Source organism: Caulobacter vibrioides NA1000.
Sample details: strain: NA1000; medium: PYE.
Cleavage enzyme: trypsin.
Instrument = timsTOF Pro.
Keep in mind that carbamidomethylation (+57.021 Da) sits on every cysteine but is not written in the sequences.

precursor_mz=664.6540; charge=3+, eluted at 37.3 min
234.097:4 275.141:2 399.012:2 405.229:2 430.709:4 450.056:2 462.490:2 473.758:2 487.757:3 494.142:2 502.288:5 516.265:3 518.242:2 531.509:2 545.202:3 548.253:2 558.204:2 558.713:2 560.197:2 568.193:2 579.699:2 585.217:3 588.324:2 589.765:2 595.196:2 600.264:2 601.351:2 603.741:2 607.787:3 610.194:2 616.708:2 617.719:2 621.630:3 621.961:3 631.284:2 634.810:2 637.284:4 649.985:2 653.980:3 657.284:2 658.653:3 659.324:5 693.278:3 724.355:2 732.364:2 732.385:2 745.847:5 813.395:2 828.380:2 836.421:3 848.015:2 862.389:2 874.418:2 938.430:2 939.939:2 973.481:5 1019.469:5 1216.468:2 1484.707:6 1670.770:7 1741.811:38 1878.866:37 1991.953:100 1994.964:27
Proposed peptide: IHAWTLGGHGDDMVPMVR (prob. 99%)
PTMs: none
Molecular formula: C87H134N26O24S2
Calculated mass: 1990.9506 Da
Mass error: -5.2 ppm
Bonds covered: 9 of 17
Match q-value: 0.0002
Taxon: Caulobacter vibrioides
Cleavage: one end was not made by the enzyme
Fragment ions: y3 +MVR = 405.229, y4 +P = 502.288, y5 +V = 601.351, y6 +M = 732.385, y9 +GDD = 1019.469, y14 = 1484.707, y15 +W = 1670.770, y16 +A = 1741.811, y17 +H = 1878.866, y17^2+ = 939.939, b9 = 973.481, b14^2+ = 745.847, y16-H2O^2+ = 862.389, precursor-H2O^3+ = 658.653, precursor = 1991.953